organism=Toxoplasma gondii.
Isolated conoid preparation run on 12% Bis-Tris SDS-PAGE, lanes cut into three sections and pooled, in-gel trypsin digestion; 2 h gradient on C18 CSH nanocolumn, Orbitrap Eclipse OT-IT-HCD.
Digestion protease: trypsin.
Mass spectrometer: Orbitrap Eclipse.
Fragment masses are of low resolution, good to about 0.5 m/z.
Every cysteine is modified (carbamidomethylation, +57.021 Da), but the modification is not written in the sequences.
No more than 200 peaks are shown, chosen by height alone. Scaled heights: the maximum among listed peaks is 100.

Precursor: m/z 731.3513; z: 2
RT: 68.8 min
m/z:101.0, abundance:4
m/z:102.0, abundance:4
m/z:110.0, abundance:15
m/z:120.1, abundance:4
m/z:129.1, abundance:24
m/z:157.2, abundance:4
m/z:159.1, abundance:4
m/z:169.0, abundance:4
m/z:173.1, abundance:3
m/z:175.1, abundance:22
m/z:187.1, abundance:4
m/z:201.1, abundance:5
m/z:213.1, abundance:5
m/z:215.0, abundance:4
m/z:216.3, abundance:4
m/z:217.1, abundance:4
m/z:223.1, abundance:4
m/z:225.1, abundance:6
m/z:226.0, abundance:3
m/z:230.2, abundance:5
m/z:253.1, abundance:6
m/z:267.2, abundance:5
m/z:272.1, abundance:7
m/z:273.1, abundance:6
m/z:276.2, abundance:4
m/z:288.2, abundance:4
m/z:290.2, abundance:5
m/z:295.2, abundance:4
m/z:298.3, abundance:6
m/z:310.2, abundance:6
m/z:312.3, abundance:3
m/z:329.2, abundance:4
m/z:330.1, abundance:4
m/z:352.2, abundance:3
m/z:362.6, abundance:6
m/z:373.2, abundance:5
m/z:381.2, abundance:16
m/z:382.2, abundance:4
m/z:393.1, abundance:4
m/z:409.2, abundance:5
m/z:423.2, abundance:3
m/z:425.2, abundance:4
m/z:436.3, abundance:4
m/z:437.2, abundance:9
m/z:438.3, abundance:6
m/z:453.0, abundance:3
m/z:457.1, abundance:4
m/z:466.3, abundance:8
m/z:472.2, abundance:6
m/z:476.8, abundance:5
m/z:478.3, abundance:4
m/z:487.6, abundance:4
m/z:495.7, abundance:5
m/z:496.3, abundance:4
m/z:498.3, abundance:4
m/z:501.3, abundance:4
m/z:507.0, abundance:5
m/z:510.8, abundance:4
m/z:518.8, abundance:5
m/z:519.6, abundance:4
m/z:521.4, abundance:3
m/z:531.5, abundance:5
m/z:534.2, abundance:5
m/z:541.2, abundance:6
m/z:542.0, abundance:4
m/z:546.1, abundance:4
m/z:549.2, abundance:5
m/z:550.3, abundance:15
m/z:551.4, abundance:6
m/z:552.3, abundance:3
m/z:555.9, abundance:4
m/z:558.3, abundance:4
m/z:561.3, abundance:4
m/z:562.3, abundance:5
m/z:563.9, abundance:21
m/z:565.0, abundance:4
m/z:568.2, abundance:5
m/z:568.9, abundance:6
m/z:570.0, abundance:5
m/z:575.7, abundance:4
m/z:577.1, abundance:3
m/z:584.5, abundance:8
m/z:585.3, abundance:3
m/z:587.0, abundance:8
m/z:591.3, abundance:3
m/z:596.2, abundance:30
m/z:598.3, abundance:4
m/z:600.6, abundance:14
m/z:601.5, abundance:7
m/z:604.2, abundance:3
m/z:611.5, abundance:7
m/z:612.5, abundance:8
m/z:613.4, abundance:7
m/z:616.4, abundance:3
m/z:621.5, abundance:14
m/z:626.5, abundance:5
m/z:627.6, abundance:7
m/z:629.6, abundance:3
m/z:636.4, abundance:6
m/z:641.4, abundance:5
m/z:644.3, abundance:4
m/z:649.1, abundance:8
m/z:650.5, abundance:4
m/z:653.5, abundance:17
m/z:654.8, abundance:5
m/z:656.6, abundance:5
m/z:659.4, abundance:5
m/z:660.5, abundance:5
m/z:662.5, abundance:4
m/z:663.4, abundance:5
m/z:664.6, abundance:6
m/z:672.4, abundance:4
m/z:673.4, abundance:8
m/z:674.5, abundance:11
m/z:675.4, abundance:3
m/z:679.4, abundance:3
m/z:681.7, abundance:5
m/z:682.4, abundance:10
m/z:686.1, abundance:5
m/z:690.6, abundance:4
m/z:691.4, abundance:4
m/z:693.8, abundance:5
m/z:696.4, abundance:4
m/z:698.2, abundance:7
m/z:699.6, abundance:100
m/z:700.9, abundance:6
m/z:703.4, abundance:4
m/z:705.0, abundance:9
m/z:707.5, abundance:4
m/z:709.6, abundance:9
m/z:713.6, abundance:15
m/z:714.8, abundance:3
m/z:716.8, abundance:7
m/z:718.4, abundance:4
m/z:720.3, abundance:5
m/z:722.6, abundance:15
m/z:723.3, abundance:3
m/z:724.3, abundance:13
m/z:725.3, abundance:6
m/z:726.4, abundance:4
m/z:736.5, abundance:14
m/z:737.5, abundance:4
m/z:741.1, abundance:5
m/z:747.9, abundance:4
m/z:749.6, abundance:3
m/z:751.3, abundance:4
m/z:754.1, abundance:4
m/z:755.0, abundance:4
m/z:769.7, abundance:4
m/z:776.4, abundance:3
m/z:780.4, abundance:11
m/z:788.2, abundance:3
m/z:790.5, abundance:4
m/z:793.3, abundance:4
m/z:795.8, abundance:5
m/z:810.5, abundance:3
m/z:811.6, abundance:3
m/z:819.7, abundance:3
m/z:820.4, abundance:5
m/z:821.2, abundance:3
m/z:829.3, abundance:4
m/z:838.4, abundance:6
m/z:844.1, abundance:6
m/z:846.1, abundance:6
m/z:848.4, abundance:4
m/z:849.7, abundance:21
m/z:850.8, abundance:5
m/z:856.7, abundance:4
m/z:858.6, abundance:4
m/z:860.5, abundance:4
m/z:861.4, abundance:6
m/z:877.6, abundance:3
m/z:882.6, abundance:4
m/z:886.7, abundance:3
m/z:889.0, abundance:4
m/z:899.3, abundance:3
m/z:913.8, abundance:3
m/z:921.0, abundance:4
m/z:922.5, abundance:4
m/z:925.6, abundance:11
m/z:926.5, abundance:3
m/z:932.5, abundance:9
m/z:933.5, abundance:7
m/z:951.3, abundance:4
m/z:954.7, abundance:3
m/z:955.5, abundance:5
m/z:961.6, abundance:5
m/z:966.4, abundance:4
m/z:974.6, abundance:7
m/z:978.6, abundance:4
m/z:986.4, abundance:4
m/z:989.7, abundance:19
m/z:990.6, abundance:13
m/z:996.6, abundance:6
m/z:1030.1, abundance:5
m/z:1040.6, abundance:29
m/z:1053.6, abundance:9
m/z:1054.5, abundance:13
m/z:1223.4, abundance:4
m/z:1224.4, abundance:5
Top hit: GVDHGM(ox)LWLFDR
Match probability: 99%
Precursor mass error: +0.7 ppm; Intensity explained: 19%; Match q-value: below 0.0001; Protein match: Perforin-like protein PLP1 (PLP1, S8F8Y9); Location: 1060-1071; Order not fixed by the main ion series: G1-V2, D3-H4
Peak assignments: 110.0 -> imm. H; 129.1 -> a2; 159.1 -> imm. W; 175.1 -> y1; 290.2 -> y2; 381.2 -> a4; 409.2 -> b4; 437.2 -> y3; 466.3 -> b5; 550.3 -> y4; 551.4 -> y4 M+1; 596.2 -> y9++ or b6-NH3; 653.5 -> y10++; 722.6 -> precursor-H2O++; 736.5 -> y5; 737.5 -> y5 M+1; 849.7 -> y6; 850.8 -> y6 M+1; 1053.6 -> y8